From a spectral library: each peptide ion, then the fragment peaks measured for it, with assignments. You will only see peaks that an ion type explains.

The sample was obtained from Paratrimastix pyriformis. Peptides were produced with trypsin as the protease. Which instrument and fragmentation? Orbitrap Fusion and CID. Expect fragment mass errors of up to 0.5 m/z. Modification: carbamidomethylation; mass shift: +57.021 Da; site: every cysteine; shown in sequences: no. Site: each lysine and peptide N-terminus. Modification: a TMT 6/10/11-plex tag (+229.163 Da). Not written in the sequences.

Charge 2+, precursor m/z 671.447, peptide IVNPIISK
315.31 [24.8] = a1
343.29 [48.5] = b1
376.27 [13.8] = y1
414.30 [6.1] = a2
442.34 [44.0] = b2
463.25 [40.5] = y2
528.33 [8.2] = a3
556.36 [82.6] = b3
557.41 [5.6] = b3 13C
576.28 [29.5] = y3
653.48 [8.2] = b4
662.77 [35.5] = p-H2O(2+)
689.37 [8.3] = y4
766.44 [19.9] = b5
768.46 [2.5] = y5-H2O
786.49 [100.0] = y5
787.68 [9.0] = y5 13C
851.61 [2.5] = a6
879.61 [21.4] = b6
883.46 [4.0] = y6-NH3
900.59 [65.7] = y6
966.61 [7.8] = b7
999.70 [68.0] = y7
Match probability: 99%

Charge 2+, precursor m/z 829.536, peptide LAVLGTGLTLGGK
315.30 [10.1] = a1
343.26 [30.0] = b1
376.35 [11.8] = y1
386.34 [6.8] = a2
414.29 [56.1] = b2
433.22 [9.4] = y2
485.48 [9.4] = a3
490.29 [41.9] = y3
513.35 [72.8] = b3
603.39 [22.6] = y4
626.40 [63.7] = b4
683.44 [23.1] = b5
704.41 [43.7] = y5
784.52 [33.2] = b6
817.54 [12.6] = y6
820.53 [44.2] = p-H2O(2+)
841.60 [10.3] = b7
874.59 [41.4] = y7
954.76 [28.1] = b8
975.67 [31.6] = y8
1032.65 [100.0] = y9
1037.83 [6.2] = b9-H2O
1055.84 [21.2] = b9
1145.76 [73.7] = y10
1168.86 [9.8] = b10
1225.86 [8.1] = b11
1244.90 [26.8] = y11
1315.92 [32.9] = y12
Match probability: 99%

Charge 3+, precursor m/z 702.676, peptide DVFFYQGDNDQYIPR
272.18 [42.0] = y2
385.30 [14.3] = y3
539.17 [3.7] = y9(2+)
543.75 [2.8] = b7(2+)
548.24 [5.5] = y4
591.35 [9.4] = b3
675.98 [5.9] = y11-H2O(2+)
738.38 [19.0] = b4
779.88 [9.2] = b11(2+)
791.55 [5.6] = y6
861.39 [100.0] = b12(2+)
901.57 [12.2] = b5
909.08 [9.3] = b13-H2O(2+)
918.10 [85.1] = b13(2+)
1029.47 [8.0] = b6
1077.45 [8.9] = y9
Match probability: 99%

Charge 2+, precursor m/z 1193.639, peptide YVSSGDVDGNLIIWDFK
393.23 [13.0] = b1
492.29 [23.5] = b2
523.33 [72.7] = y2
579.36 [13.3] = b3
638.48 [19.5] = y3
824.44 [48.4] = y4
825.50 [16.5] = y4 13C
838.29 [59.0] = b6
839.21 [32.7] = b6 13C
937.60 [58.6] = y5
938.56 [16.1] = y5 13C
1052.42 [100.0] = b8
1053.54 [50.1] = b8 13C
1223.64 [16.7] = b10
1334.83 [74.2] = y9
1449.83 [49.0] = y10
1549.00 [30.6] = y11
1562.86 [23.8] = b13
1720.93 [13.3] = y13
1863.96 [22.1] = b15
1895.06 [12.0] = y15
Match probability: 99%